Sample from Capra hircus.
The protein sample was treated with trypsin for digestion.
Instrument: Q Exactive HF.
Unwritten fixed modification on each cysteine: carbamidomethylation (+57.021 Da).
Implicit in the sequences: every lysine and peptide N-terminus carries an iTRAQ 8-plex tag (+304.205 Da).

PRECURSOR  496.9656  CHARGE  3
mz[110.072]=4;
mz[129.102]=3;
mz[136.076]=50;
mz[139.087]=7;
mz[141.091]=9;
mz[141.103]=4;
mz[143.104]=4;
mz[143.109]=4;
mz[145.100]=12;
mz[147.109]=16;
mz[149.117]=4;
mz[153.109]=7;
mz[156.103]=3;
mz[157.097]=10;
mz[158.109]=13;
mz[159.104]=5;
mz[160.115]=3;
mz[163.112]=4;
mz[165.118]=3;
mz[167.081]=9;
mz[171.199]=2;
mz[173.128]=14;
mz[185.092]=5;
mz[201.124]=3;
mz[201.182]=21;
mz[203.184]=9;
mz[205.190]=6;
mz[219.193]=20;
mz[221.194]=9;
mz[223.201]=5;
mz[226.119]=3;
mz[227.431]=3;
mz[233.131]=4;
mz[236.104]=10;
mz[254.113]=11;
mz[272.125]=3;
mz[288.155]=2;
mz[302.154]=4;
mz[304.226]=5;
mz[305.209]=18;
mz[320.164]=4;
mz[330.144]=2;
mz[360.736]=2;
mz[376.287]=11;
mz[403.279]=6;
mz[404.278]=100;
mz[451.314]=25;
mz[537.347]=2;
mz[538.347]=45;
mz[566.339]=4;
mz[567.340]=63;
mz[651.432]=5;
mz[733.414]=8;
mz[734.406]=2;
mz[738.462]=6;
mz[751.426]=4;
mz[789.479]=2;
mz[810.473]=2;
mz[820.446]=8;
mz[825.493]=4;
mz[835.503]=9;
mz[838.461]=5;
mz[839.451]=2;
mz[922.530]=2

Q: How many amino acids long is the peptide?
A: A total of 8 residues.

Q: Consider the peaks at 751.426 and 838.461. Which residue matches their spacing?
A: A residue mass of 87.032, that of serine (S), matches the observed gap of 87.035.

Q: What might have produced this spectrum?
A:
* VYPSSLSK (prob. 0.99)

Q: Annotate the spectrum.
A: immonium Y 136.076, internal PS-CO 157.097, internal PS-H2O 167.081, internal SL-CO 173.128, internal PS 185.092, internal SL 201.124, internal PSS-H2O 254.113, internal PSS 272.125, internal SSL 288.155, cleaved tag 305.209, a1 376.287, b1 404.278, y1 451.314, y2 538.347, b2 567.340, y3 651.432, b4-H2O 733.414, y4 738.462, b4 751.426, b5-H2O 820.446, y5 825.493, b5 838.461

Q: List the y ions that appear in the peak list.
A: y1, y2, y3, y4 and y5.